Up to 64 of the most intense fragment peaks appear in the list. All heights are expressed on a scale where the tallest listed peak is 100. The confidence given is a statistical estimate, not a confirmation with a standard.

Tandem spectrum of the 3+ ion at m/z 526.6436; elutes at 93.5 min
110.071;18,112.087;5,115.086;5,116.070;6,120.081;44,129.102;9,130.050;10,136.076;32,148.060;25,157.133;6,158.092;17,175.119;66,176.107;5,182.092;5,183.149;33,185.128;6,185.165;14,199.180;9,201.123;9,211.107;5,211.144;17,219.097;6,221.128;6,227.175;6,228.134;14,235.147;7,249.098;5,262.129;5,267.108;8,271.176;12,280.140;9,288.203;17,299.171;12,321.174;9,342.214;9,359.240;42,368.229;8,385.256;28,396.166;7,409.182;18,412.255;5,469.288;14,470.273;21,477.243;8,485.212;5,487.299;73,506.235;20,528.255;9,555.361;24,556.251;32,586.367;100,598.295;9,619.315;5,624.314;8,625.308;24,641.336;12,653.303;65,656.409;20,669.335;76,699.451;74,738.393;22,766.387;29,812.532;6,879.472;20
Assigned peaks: 175.119 y1, 288.203 y2, 359.240 y3, 487.299 y4, 586.367 y5, 699.451 y6, 812.532 y7, 280.140 b3, 409.182 b4, 556.251 b5, 669.335 b6, 766.387 b7, 879.472 b8, 158.092 y1-17, 271.176 y2-17, 342.214 y3-17, 469.288 y4-18, 470.273 y4-17, 262.129 b3-18, 115.086 a2, 528.255 a5, 641.336 a6, 738.393 a7, 157.133 AL-28 internal, 183.149 LP-28 internal, 185.128 AL internal, 199.180 II-28 internal, 211.144 LP internal, 227.175 II internal, 228.134 VQ internal, 249.098 HE-18 internal, 267.108 HE internal, 299.171 VQA internal, 412.255 IVQA internal, 485.212 AHEF internal, 110.071 imm H, 112.087 imm R-17, 120.081 imm F
Top hit: AAHEFLPIIVQALR
P(correct): 0.99
Mods: none
Elemental formula: C74H120N20O18
Mass error: +0.0 ppm
Explained intensity: 70%
Backbone bonds with an ion: 11 of 13
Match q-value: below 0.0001
Source protein: Gamma-glutamyl phosphate reductase (proA, A0A0B6AVW8)
Protein positions: 267-280
Protein's organism: Priestia megaterium
Observed mass: 1576.909 Da
Order taken from the database: A1-H3

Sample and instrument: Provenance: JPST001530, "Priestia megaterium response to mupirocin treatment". Species sampled: Priestia megaterium NBRC 15308 = ATCC 14581. The sample: strain: NBRC 15308 (ATCC 14581). Digestion protease: trypsin. The instrument in this experiment was Q Exactive.